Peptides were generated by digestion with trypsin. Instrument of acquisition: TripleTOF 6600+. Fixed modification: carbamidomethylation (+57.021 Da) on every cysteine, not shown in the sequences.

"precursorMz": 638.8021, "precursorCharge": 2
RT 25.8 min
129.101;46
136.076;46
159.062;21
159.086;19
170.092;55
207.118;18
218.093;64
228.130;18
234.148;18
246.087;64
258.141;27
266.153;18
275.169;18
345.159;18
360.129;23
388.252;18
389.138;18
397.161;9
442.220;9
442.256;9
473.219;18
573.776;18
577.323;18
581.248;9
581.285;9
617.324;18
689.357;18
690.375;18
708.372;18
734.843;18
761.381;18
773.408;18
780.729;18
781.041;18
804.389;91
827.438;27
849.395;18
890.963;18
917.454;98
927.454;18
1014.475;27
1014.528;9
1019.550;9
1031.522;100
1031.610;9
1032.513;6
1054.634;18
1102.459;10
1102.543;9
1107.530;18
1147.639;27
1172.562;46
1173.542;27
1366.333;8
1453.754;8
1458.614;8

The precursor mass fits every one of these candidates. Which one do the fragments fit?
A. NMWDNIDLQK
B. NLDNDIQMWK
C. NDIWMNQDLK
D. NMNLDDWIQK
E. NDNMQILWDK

Candidate D: NMNLDDWIQK. Ion matches (b and y): 4 for A, 0 for B, 1 for C, 8 for D and 0 for E.

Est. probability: 99%
Labelled peaks: 275.169 y_2, 388.252 y_3, 689.357 y_5, 804.389 y_6, 917.454 y_7, 1031.522 y_8, 246.087 b_2, 360.129 b_3, 473.219 b_4, 129.101 y_1-H2O, 258.141 y_2-NH3, 1014.475 y_8-NH3, 218.093 a_2